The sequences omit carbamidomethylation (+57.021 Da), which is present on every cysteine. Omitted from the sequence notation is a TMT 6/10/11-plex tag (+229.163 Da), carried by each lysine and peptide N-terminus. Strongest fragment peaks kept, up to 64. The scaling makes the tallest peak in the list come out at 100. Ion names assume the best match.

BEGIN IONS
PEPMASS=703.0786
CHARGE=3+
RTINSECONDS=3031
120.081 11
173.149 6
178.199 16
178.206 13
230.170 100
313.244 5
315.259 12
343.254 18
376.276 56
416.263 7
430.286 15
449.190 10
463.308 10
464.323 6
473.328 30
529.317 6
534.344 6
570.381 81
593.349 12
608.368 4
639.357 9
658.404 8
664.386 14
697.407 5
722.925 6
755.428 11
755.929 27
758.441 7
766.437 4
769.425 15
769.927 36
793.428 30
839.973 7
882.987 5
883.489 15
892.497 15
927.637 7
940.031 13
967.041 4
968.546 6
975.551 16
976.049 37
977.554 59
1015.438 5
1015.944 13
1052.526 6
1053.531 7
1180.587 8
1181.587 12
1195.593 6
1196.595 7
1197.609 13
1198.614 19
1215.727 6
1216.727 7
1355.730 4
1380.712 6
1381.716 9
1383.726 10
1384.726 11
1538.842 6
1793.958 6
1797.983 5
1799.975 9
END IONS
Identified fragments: 376.276 (y1 +K) | 473.328 (y2 +P) | 570.381 (y3 +P) | 927.637 (y4 +K) | 464.323 (y4(2+)) | 1215.727 (y6 +CQ) | 608.368 (y6(2+)) | 882.987 (y11(2+)) | 343.254 (b1 +L) | 430.286 (b2 +S) | 593.349 (b3 +Y) | 664.386 (b4 +A) | 793.428 (b5 +E) | 892.497 (b6 +V) | 1052.526 (b7 +C) | 1180.587 (b8 +Q) | 769.425 (b9(2+) +K) | 315.259 (a1) | 697.407 (precursor-17(3+)) | 230.170 (tag ion) | 1053.531 (b7 M+1) | 1181.587 (b8 M+1) | 1216.727 (y6 M+1)
Assignment: LSYAEVCQKPPK
Chance of being right: 99%
Modifications: only the fixed ones
Calculated monoisotopic mass: 2106.2116 Da
Mass error: +1.1 ppm
Cleavages seen: 11 of 11
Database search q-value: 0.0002
Organism: Mus musculus
Precursor neutral mass: 2106.214 Da
Residues the ladder does not order: none

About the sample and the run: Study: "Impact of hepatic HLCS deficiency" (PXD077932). The sample derives from Mus musculus. Sample conditions: run type: fraction series; material: liver; genotype: Hlcs floxed; time: 24 h fasted; tmt mix: eGFP-injected control and iCre-injected Hlcs liver knockout; fraction: 11. Digest: trypsin. MS/MS on Orbitrap Fusion Lumos, fragmentation by HCD.